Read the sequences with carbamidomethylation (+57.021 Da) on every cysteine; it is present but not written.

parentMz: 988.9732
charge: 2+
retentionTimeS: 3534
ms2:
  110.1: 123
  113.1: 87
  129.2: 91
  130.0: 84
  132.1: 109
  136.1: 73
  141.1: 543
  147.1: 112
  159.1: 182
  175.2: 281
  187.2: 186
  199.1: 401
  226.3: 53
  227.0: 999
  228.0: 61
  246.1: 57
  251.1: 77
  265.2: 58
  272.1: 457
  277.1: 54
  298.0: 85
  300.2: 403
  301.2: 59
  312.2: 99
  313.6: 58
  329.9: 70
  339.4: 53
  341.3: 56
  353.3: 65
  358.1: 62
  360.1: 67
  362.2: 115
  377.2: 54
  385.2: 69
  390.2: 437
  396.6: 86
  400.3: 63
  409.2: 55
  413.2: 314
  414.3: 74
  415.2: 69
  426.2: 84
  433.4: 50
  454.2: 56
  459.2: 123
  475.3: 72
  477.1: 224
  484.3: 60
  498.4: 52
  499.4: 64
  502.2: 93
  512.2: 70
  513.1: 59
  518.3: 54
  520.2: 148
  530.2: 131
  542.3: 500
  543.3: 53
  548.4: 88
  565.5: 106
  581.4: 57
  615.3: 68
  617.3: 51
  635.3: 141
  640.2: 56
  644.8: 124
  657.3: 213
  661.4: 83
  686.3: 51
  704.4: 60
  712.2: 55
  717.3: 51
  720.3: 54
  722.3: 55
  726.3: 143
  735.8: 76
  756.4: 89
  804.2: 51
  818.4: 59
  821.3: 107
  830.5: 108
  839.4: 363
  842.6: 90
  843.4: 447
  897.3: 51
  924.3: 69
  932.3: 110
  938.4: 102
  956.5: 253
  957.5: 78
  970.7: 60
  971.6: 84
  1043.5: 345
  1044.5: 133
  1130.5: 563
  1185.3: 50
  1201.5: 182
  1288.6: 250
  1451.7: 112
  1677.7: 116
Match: IWPEYSASSLSVDETHR (confidence 0.99)
Modifications: none; Elemental formula: C87H129N23O30; Calculated monoisotopic mass: 1975.9276 Da; Cleavages seen: 15 of 16
Fragment annotation:
- imm(H), 110.1
- imm(Y), 136.1
- imm(W), 159.1
- y(1), 175.2
- a(2), 272.1
- b(2), 300.2
- y(2), 312.2
- y(3), 413.2
- y(3) isotope, 414.3
- a(4), 498.4
- y(4), 542.3
- y(4) isotope, 543.3
- y(12)(2+), 644.8
- y(5), 657.3
- a(5), 661.4
- y(13)-18(2+), 717.3
- y(13)(2+), 726.3
- y(6), 756.4
- y(15)-18(2+), 830.5
- y(15)(2+), 839.4
- y(7), 843.4
- y(16)(2+), 932.3
- y(8)-18, 938.4
- y(8), 956.5
- y(8) isotope, 957.5
- y(9), 1043.5
- y(9) isotope, 1044.5
- y(10), 1130.5
- y(11), 1201.5
- y(12), 1288.6
- y(13), 1451.7
- y(15), 1677.7

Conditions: Origin (species): Salmonella phage SPN3US. Sample details: material: cells; medium: M9CA medium with glucose. Proteolysis was carried out with trypsin. For these measurements the instrument was Orbitrap Fusion Lumos. Low-resolution MS/MS; allow 0.5 m/z on fragment masses.